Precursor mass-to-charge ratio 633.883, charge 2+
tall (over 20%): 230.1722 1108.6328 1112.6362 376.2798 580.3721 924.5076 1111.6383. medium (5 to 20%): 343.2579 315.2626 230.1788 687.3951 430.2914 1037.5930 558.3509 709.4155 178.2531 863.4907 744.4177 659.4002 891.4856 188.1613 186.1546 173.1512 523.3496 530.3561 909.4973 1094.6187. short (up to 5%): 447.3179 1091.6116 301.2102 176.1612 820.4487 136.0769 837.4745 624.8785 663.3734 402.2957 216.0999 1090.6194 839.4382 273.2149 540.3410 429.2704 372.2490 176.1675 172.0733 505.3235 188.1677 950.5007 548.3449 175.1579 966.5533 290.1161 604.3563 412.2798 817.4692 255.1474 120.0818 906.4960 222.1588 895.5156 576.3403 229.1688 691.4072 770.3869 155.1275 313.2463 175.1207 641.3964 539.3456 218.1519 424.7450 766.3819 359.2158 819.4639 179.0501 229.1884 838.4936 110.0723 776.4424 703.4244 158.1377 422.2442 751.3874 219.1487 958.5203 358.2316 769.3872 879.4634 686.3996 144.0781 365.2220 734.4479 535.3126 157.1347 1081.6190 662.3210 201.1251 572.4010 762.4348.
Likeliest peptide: (tmt)-LSQEGFK(tmt) - 99%
PTMs: a TMT 6/10/11-plex tag on the N-terminus and a TMT 6/10/11-plex tag on K7
Elemental formula: C52[13C]8H97N11[15N]2O16
Monoisotopic mass: 1265.7385 Da
Measured neutral mass: 1265.751 Da
Fragment assignments:
376.28 y1 +K(tmt)
523.35 y2 +F
580.37 y3 +G
709.42 y4 +E
837.47 y5 +Q
924.51 y6 +S
343.26 b1 +(tmt)-L
430.29 b2 +S
558.35 b3 +Q
687.40 b4 +E
744.42 b5 +G
891.49 b6 +F
691.41 y4-H2O
819.46 y5-H2O
820.45 y5-NH3
906.50 y6-H2O
412.28 b2-H2O
540.34 b3-H2O
315.26 a1
402.30 a2
530.36 a3
659.40 a4
863.49 a6
624.88 p-H2O^2+
120.08 F immonium
230.17 whole tag

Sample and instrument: organism=Desulfitobacterium hafniense DCB-2. Sample details: strain: DCB-2; material: cells; extract: OFF-Gel peptide fraction; fraction: 07. Proteins were subjected to digestion with trypsin. Instrument and fragmentation method: Orbitrap Fusion Lumos, HCD.